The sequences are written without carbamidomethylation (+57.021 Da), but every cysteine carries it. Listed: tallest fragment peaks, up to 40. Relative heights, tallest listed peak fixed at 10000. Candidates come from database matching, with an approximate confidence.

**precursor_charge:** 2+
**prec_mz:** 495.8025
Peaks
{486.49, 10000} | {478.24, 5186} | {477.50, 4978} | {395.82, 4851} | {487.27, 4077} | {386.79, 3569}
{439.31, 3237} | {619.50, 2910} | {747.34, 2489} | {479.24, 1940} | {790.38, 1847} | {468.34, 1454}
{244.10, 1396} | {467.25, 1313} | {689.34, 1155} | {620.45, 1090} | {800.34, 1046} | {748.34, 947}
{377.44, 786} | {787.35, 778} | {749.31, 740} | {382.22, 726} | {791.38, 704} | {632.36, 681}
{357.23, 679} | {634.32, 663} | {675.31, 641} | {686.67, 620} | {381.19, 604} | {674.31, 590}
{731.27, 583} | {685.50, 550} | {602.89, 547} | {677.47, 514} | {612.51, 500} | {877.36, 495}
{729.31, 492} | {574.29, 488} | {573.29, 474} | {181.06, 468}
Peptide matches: {"LSTGFKIPK": "99%"}
Modified residues: none
Calculated mass: 989.5910 Da
Explained intensity: 54%
Bonds covered: 6 of 8
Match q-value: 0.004
Taxon: Homo sapiens
Termini: one end was not made by the enzyme
Annotated peaks: 244.10 (y2), 357.23 (y3), 386.79 (y7-H2O++), 395.82 (y7++), 439.31 (y8++), 467.25 (y4-H2O), 468.34 (y4-NH3), 486.49 (parent-H2O++), 632.36 (y5), 634.32 (b6), 689.34 (y6), 729.31 (b7-H2O), 747.34 (b7), 748.34 (b7 isotope), 790.38 (y7), 791.38 (y7 isotope), 877.36 (y8)

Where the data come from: Sample organism: Homo sapiens. Experimental condition: strain: 293T; material: cell lysate; extract: streptavidin affinity purification. Digestion of the proteins employed trypsin. Acquired on LTQ Orbitrap Velos. Fragment tolerance: 0.5 m/z.